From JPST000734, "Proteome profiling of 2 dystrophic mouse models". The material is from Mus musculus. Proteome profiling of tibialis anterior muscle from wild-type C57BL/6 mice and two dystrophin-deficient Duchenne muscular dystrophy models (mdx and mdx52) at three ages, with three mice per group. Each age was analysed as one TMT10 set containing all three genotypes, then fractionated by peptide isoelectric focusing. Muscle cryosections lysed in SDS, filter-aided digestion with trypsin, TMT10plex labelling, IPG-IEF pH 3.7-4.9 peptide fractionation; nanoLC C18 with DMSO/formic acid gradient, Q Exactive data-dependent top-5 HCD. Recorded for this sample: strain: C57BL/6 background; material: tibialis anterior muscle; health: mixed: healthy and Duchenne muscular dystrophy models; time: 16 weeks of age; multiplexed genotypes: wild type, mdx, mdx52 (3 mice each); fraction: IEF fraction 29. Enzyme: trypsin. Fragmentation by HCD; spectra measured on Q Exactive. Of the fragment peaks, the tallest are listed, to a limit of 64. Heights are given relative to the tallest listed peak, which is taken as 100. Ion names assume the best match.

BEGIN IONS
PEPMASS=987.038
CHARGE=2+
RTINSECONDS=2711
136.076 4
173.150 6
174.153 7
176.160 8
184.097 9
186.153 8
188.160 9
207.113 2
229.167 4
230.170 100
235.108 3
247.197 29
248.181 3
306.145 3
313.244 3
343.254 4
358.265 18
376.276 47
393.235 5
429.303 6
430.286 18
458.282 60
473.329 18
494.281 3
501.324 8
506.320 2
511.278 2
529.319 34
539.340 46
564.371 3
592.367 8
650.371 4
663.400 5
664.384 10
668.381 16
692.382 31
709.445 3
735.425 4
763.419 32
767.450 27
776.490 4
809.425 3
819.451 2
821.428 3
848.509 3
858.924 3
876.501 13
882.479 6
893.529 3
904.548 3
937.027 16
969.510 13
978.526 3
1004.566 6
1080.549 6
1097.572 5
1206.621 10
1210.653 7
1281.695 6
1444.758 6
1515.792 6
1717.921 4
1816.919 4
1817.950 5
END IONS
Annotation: y1 376.28; y2 539.34; y3 668.38; y4 767.45; y5 882.48; y6 969.51; y7 1097.57; y8 1210.65; y9 1281.70; y10 1444.76; y11 1515.79; b1 458.28; b2 529.32; b3 692.38; b4 763.42; b5 876.50; b6 1004.57; b8 1206.62; y1-H2O 358.27; y3-H2O 650.37; y7-NH3 1080.55; a1 430.29; a2 501.32; a3 664.38; a4 735.43; a5 848.51; prec-NH3++ 978.53; internal AY-CO 207.11; internal AY 235.11; internal AYA 306.15; immonium Y 136.08; intact tag 230.17
Proposed sequence: (tmt)-K(succ)AYALQSDVEYK(tmt)
Confidence: 0.90
Not ruled out: none
Calculated monoisotopic mass: 1972.0559 Da | Intensity explained: 74% | Backbone bonds with an ion: 11 of 11 | Source protein: Nebulin (Neb, A0A571BF58) | Precursor neutral mass: 1972.061 Da